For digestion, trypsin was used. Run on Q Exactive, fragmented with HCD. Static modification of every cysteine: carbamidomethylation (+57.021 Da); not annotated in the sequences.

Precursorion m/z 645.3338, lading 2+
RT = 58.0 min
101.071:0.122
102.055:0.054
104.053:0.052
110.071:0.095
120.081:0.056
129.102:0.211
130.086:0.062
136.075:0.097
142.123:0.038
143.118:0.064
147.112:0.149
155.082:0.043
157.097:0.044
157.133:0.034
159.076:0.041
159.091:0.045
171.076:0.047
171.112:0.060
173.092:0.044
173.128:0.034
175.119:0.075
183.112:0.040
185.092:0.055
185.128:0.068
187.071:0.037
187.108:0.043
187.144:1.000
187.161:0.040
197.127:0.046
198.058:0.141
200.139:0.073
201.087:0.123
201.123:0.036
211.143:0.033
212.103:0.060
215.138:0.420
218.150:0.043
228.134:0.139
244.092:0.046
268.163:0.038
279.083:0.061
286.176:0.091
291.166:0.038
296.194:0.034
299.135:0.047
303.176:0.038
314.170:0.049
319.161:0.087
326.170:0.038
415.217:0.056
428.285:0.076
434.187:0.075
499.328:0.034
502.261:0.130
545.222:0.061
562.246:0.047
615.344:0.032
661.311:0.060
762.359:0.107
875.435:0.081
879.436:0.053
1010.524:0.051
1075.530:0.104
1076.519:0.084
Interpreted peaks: 147.112 (y1) | 319.161 (y3) | 434.187 (y4) | 562.246 (y5) | 661.311 (y6) | 762.359 (y7) | 875.435 (y8) | 1075.530 (y10) | 215.138 (b2) | 286.176 (b3) | 415.217 (b4) | 129.102 (y1-H2O) | 130.086 (y1-NH3) | 545.222 (y5-NH3) | 197.127 (b2-H2O) | 268.163 (b3-H2O) | 187.144 (a2) | 157.133 (int LA-CO) | 173.092 (int AE-CO) | 173.128 (int TV-CO) | 183.112 (int TV-H2O) | 185.128 (int LA) | 200.139 (int VQ-CO) | 201.087 (int AE) | 201.123 (int TV) | 228.134 (int VQ) | 244.092 (int QD) | 314.170 (int LAE) | 101.071 (imm(Q)) | 102.055 (imm(E))
Assignment: TLAELTVQDGDK (confidence 0.99)
Modified residues: none
Molecular formula: C54H92N14O22
Share of listed intensity explained: 65%
Neutral mass: 1288.653 Da